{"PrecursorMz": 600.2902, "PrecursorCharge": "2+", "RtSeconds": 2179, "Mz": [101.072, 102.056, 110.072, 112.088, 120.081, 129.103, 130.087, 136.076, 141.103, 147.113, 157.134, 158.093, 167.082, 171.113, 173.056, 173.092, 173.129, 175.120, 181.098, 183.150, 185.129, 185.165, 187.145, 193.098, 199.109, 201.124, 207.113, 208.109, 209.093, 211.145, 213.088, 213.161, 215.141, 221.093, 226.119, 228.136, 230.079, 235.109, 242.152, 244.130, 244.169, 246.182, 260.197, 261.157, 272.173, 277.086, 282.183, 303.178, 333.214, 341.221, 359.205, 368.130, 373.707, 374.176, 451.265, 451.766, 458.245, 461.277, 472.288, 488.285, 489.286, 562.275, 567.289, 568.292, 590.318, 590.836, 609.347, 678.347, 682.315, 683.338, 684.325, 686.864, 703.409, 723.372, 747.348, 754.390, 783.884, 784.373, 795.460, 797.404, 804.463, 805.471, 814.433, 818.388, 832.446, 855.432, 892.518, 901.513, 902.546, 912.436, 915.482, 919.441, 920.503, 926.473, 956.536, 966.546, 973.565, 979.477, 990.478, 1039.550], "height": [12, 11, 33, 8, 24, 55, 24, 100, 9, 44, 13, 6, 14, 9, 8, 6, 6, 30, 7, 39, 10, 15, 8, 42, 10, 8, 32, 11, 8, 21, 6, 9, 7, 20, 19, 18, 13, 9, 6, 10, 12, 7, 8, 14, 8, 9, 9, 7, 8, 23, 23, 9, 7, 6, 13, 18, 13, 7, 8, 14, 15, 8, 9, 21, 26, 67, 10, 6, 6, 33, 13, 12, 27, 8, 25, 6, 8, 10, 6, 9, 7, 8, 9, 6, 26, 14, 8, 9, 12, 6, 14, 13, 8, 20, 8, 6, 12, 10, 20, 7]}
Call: GYM(+15.99)EIEQSVK
Conf.: 0.99
PTMs: oxidation on M3 | Formula: C51H82N12O19S | Monoisotopic mass: 1198.5540 Da | Precursor error: +9.9 ppm | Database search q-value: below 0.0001 | From protein: Keratinocyte-associated transmembrane protein 2 (KCT2, Q8NC54) | Protein positions: 174-183
Assignments:
101.072 Imm-Q
102.056 Imm-E
129.103 y1-H2O
130.087 y1-NH3
136.076 Imm-Y
147.113 y1
193.098 a2
221.093 b2
246.182 y2
333.214 y3
368.130 b3
461.277 y4
568.292 precursor-CH4SO 2+
590.318 y5
703.409 y6
814.433 y7-H2O
832.446 y7
915.482 y8-CH4SO
979.477 y8

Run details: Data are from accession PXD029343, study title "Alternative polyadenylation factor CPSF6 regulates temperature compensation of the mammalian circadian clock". Origin (species): Homo sapiens. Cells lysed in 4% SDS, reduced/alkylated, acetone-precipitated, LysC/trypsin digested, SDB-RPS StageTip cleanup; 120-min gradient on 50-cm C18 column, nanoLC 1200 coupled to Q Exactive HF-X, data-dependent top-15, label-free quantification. Digestion enzyme: trypsin. How were the ions fragmented? By HCD.